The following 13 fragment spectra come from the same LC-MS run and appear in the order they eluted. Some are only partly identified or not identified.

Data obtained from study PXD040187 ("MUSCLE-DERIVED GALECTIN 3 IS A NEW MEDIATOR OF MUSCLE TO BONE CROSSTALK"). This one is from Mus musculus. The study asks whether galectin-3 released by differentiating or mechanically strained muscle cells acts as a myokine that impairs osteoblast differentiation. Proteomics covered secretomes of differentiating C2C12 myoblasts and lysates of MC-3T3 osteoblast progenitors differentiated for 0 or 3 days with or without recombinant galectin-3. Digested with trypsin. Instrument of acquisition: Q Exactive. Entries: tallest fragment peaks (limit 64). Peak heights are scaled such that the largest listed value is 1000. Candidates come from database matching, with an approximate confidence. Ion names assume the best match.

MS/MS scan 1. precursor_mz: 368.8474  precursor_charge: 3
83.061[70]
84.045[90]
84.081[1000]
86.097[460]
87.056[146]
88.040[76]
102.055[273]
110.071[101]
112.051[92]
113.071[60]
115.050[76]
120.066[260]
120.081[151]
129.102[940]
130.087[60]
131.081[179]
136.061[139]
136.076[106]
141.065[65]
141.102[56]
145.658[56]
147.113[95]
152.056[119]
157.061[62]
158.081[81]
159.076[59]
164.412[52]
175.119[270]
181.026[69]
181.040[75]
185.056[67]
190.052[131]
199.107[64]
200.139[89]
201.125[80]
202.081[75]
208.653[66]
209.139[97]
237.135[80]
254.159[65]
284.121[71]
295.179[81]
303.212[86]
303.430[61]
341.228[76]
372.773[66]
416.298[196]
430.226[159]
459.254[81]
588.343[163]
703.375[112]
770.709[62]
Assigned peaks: 84.045: E-H2O immonium, 84.081: K-NH3 immonium, 86.097: L/I immonium, 87.056: N immonium, 88.040: D immonium, 102.055: E immonium, 131.081: a2, 141.065: b2-H2O, 159.076: b2, 175.119: y1, 200.139: y3-NH3^2, 208.653: y3^2, 303.212: y2, 416.298: y3, 588.343: y5, 703.375: y6
Best candidate: ASNEDGDIKR
Certainty: 85%
Formula: C43H73N15O19
Matched intensity: 45%
Backbone bonds with an ion: 6 of 9
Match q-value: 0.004
From protein: SUMO-activating enzyme subunit 2 (Uba2, Q9Z1F9)
Organism: Mus musculus

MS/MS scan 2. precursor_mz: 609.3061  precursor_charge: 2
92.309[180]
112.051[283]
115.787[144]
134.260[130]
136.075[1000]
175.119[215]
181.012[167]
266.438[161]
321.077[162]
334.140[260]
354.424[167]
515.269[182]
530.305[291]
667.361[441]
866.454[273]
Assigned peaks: 136.075: Y immonium, 175.119: y1, 334.140: b3-H2O, 515.269: y8^2, 530.305: y4, 667.361: y5, 866.454: y7
Best candidate: TSYAQHQQVR
Certainty: 95%
Formula: C51H80N18O17
Matched intensity: 66%
Backbone bonds with an ion: 5 of 9
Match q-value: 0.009

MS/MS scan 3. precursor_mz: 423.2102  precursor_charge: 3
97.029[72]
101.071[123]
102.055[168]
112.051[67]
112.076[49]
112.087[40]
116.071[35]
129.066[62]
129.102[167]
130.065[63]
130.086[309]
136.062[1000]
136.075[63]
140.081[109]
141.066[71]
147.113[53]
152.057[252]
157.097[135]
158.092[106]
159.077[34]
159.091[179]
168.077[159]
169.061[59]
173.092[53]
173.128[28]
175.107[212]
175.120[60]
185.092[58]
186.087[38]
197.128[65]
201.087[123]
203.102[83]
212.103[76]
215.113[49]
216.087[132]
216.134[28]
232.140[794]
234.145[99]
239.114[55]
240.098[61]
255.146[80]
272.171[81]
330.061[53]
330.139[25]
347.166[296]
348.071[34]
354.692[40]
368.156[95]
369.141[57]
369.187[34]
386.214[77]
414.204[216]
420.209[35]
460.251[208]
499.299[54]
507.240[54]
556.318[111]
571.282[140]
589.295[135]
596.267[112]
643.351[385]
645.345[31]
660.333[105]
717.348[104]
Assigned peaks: 129.102: y1-H2O, 130.086: y1-NH3, 147.113: y1, 216.134: b2, 234.145: y2, 414.204: b5-NH3
Best candidate: KSASGSDDKASSK
Certainty: 20%
Lower-ranked matches: DMLANFRGSEK 10%
Another sequence also explains some of the peaks.

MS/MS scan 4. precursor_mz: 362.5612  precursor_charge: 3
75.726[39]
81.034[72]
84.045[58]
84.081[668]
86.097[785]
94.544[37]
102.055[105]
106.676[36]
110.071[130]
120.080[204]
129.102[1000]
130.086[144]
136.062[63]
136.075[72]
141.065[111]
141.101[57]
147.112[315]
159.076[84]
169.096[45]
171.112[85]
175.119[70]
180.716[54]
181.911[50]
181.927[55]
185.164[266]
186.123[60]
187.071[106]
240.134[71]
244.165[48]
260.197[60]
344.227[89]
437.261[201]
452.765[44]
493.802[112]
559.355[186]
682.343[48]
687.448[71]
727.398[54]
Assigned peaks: 84.045: E-H2O immonium, 84.081: K-NH3 immonium, 86.097: L/I immonium, 102.055: E immonium, 129.102: y1-H2O, 130.086: y1-NH3, 147.112: y1, 185.164: a2, 260.197: y2, 344.227: y6^2, 437.261: y8^2, 493.802: y9^2, 559.355: y5, 687.448: y6
Best candidate: VLGEKGKNIK
Certainty: 95%
Formula: C48H88N14O14
Matched intensity: 71%
Backbone bonds with an ion: 6 of 9
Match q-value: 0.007
From protein: Pyruvate kinase PKM (Pkm, P52480)
Organism: Mus musculus

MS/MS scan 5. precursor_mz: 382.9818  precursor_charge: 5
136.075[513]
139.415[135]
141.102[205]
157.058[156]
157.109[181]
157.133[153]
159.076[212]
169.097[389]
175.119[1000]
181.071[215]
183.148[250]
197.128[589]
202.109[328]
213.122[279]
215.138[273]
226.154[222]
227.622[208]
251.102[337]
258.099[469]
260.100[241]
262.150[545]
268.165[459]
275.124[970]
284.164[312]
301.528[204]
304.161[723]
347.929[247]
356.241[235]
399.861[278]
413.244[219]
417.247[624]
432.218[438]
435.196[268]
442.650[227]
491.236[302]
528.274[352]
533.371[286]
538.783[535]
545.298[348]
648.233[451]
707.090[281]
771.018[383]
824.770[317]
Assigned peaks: 157.109: y1-H2O, 175.119: y1, 260.100: b4^2, 275.124: b2, 304.161: y2, 417.247: y3, 528.274: y4-H2O, 648.233: b5
Best candidate: HHEDEIDHHSKEIER
Certainty: 90%
Formula: C79H119N27O29
Matched intensity: 30%
Backbone bonds with an ion: 6 of 14
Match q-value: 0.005
From protein: ATPase inhibitor, mitochondrial (Atp5if1, O35143)
Organism: Mus musculus

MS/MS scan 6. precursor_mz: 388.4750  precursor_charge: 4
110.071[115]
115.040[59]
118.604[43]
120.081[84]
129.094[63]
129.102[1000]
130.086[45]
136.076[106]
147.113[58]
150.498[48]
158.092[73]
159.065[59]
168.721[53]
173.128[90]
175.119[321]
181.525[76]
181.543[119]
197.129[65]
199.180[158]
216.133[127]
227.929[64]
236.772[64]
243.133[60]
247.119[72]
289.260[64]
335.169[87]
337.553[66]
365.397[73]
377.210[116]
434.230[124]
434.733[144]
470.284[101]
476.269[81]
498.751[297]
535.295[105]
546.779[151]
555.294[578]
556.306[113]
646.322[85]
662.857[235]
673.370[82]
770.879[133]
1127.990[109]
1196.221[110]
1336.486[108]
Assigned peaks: 110.071: H immonium, 158.092: y1-NH3, 175.119: y1, 199.180: a2, 377.210: y6^2, 434.230: y7^2, 470.284: y4-NH3, 498.751: y8^2, 546.779: y9-NH3^2, 555.294: y9^2, 662.857: y11^2
Best candidate: IISKIENHEGVRR
Certainty: 98%
Formula: C66H115N23O20
Matched intensity: 38%
Backbone bonds with an ion: 6 of 12
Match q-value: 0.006
From protein: Pyruvate kinase PKM (Pkm, P52480)
Organism: Mus musculus

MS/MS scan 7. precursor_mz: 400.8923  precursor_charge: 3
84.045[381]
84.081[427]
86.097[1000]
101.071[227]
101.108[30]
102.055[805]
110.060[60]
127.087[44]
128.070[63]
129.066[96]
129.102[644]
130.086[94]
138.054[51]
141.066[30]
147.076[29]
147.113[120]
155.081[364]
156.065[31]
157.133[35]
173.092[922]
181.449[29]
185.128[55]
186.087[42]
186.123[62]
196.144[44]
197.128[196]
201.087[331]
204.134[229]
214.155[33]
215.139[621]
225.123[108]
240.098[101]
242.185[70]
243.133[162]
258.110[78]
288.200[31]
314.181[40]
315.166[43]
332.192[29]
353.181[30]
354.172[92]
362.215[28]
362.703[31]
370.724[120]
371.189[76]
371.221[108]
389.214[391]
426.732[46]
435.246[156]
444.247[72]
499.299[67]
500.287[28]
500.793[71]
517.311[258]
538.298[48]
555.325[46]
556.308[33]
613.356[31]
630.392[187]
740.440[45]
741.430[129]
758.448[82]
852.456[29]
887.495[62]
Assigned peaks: none
Best candidate: no confident match

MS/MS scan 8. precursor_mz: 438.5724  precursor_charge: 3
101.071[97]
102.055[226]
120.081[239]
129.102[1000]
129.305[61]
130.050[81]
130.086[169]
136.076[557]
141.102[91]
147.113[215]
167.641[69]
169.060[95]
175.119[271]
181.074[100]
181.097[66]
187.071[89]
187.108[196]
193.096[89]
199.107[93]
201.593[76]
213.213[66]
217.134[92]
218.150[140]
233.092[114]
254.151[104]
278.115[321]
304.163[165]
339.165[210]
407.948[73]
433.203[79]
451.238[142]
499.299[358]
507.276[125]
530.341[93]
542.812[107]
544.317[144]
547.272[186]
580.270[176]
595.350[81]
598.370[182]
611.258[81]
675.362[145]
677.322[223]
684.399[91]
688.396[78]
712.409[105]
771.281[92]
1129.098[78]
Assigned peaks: 102.055: a1, 129.102: y1-H2O, 130.086: y1-NH3, 147.113: y1, 169.060: b2-H2O, 187.071: b2, 218.150: y2, 451.238: y8^2, 547.272: y5, 675.362: y6
Best candidate: EGILPEKAEEAK
Certainty: 95%
Formula: C57H96N14O21
Matched intensity: 31%
Backbone bonds with an ion: 6 of 11
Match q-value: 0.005
From protein: Alpha-endosulfine (Ensa, P60840)
Organism: Mus musculus

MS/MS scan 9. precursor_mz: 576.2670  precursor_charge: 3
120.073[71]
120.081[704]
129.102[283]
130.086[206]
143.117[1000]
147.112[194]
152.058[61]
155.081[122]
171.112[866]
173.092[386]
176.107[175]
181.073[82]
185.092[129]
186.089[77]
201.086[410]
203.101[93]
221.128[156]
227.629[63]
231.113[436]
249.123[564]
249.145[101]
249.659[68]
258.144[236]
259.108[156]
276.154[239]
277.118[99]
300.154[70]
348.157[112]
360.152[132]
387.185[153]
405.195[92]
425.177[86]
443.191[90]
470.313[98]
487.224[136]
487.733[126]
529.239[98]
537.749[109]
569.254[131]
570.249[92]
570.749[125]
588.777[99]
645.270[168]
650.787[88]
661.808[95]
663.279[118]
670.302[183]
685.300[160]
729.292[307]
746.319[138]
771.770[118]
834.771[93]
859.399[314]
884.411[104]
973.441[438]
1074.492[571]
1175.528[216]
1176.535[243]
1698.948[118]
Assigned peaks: none
Best candidate: unidentified

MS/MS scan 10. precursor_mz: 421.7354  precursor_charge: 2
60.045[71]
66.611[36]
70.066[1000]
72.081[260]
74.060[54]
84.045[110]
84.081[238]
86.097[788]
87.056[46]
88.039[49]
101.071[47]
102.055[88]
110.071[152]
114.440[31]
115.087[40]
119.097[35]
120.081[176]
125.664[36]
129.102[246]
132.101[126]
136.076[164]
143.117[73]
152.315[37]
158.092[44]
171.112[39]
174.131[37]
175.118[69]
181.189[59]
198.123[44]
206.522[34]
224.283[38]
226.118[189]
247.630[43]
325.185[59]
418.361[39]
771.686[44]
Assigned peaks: none
Best candidate: none found

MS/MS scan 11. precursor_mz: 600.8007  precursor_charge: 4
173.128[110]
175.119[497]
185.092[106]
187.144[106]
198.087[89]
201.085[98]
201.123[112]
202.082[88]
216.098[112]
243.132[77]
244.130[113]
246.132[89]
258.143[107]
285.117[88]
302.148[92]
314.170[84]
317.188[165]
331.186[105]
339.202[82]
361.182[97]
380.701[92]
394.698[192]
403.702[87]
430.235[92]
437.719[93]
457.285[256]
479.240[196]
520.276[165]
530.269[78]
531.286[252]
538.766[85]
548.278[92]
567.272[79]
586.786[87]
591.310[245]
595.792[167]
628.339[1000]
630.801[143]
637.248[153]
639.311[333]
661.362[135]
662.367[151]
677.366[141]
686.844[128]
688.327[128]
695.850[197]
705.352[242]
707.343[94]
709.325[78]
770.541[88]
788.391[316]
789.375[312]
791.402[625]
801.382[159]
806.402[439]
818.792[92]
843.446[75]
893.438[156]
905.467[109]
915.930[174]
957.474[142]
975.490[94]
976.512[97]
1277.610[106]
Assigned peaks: 175.119: y1, 258.143: b2, 339.202: b3-H2O, 479.240: b9^2, 520.276: b4, 591.310: b5, 801.382: y14^2, 957.474: b9
Best candidate: KEVYAHAGTTLQGKM[+15.9949]YITC[+57.0215]GR
Certainty: 25%

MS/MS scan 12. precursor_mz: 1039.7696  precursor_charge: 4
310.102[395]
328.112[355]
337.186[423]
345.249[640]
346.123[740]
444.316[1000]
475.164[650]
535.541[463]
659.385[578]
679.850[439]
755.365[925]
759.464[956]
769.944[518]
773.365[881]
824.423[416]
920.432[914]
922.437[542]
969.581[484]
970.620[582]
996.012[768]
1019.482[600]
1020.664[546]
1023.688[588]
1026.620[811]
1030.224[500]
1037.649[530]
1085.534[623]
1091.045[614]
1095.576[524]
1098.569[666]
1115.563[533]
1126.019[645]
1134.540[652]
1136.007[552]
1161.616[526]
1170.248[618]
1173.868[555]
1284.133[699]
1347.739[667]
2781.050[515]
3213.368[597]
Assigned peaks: none
Best candidate: none found

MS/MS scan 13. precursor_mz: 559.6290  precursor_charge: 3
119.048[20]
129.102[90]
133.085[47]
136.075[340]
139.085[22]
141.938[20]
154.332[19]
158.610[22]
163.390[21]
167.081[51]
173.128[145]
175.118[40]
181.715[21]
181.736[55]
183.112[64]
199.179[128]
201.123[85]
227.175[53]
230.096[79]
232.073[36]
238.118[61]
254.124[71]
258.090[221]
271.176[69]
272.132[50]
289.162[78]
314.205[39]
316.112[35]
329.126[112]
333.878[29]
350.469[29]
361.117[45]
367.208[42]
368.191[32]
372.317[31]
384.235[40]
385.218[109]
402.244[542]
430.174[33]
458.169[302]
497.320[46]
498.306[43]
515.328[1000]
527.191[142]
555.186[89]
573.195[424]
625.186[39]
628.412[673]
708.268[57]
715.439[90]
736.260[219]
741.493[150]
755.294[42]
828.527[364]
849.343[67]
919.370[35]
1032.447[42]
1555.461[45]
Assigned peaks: 175.118: y1, 272.132: y2-NH3, 289.162: y2, 384.235: y3-H2O, 385.218: y3-NH3, 402.244: y3, 497.320: y4-H2O, 498.306: y4-NH3, 515.328: y4, 628.412: y5
Best candidate: GSQERQFSELIINR
Certainty: 90%
Formula: C71H117N23O24
Matched intensity: 38%
Backbone bonds with an ion: 5 of 13
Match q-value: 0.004
From protein: Zinc finger protein 566 (Zfp566, Q8VCI1)
Organism: Mus musculus